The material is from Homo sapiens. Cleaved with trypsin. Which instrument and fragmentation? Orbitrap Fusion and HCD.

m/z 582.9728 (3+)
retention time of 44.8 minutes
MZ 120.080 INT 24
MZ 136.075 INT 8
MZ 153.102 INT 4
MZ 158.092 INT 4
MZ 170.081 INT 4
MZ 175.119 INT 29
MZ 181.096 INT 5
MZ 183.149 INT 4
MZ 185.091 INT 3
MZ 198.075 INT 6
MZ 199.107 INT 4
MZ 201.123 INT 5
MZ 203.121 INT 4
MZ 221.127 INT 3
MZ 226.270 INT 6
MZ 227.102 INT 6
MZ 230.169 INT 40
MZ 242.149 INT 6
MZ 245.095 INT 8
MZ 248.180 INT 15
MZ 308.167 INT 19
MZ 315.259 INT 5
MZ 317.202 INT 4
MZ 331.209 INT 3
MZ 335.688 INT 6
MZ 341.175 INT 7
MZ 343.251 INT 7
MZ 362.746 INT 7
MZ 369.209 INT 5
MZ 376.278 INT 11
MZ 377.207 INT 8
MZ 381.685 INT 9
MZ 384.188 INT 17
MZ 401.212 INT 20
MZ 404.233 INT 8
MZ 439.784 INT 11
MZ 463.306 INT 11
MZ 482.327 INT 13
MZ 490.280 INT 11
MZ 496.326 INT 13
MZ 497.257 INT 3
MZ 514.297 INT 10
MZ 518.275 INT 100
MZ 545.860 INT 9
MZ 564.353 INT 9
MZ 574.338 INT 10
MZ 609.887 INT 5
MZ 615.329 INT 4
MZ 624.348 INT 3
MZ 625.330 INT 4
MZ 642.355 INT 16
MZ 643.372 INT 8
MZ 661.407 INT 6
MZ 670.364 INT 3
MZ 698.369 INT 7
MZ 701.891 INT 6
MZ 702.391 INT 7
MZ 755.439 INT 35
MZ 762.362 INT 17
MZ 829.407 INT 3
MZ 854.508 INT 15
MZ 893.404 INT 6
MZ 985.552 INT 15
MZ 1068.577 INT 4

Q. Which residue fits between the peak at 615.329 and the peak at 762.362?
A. The gap amounts to 147.033; the matching residue is methionine (M) with oxidation at residue mass 147.035.

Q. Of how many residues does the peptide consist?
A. Residues: 13.

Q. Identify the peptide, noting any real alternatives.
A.
1) [TMT6plex]-SSNPM[Oxidation]MVLQLPER (99%)

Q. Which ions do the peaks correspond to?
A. y1-NH3 158.092 | y1 175.119 | internal-PE-CO 199.107 | internal-PE 227.102 | cleaved tag 230.169 | internal-LQ 242.149 | internal-PM[Oxidation] 245.095 | b1 317.202 | y3-NH3 384.188 | y3 401.212 | b2 404.233 | a3 490.280 | y4 514.297 | b3 518.275 | b4 615.329 | y5-H2O 624.348 | y5-NH3 625.330 | y5 642.355 | b5-CH4SO 698.369 | y6 755.439 | b5 762.362 | b6-CH4SO 829.407 | y7 854.508 | b6 893.404 | y8 985.552

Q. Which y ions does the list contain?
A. y1, y3, y4, y5, y6, y7 and y8.

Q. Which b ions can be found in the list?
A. b1, b2, b3, b4, b5 and b6.

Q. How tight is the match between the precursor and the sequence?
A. Calculated m/z: 582.9742; error: -2.4 ppm.

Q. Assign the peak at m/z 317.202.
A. Ion b1 is the peak at m/z 317.202: the first residue (S), charge 1+.